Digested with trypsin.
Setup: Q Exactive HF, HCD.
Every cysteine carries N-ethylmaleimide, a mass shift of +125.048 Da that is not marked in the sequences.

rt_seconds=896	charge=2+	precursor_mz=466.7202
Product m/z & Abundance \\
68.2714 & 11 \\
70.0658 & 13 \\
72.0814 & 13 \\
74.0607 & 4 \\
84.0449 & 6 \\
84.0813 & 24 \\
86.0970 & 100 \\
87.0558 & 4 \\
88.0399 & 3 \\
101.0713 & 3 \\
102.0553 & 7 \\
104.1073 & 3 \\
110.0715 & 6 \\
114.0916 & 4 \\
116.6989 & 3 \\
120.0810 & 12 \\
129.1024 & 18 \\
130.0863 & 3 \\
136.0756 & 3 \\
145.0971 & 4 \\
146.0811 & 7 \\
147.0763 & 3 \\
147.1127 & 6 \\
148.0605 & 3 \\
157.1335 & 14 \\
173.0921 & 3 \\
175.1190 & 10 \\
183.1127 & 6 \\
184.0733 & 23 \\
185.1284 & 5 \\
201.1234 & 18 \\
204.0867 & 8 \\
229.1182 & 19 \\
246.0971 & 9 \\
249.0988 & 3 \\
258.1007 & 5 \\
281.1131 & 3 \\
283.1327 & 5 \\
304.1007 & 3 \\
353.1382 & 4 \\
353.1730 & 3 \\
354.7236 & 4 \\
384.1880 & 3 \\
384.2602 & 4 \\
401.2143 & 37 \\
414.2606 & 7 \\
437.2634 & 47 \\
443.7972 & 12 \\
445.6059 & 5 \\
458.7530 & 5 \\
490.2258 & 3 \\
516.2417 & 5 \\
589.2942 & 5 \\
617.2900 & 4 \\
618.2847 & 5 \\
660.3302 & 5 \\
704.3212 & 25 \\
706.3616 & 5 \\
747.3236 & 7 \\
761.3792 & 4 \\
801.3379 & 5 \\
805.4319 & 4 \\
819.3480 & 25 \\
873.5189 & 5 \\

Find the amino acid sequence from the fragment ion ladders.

With m/z 466.7202 and charge 2+, the precursor has a neutral mass of 931.426 Da.

y series | from C-terminus | start H2O + H+ (19.018):
y1 175.1190: +156.1012 = R
y3 401.2143: +226.0953 = a mass that would fit E + P
y4 516.2417: +115.0274 = D
y5 617.2900: +101.0483 = T
y6 704.3212: +87.0312 = S
y7 819.3480: +115.0268 = D
Whole peptide (MH+) minus the last y ion: 113.09 = L/I

Result: LDSTD[gap 226.0953]R, incomplete where a mass is shown. L stands for leucine or isoleucine, which have the same mass.

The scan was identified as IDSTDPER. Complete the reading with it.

226.0953 Da is PE, whose residues add up to 226.095.
The peptide's calculated mass is 931.425 Da.

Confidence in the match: 99%
Interpreted peaks:
86.0970	Imm-L/I
401.2143	y3
704.3212	y6
819.3480	y7
229.1182	b2
201.1234	a2
70.0658	Imm-P
175.1190	y1
102.0553	Imm-E
84.0449	Imm-E-H2O
801.3379	y7-H2O
516.2417	y4
74.0607	Imm-T
617.2900	y5
88.0399	Imm-D
384.1880	y3-NH3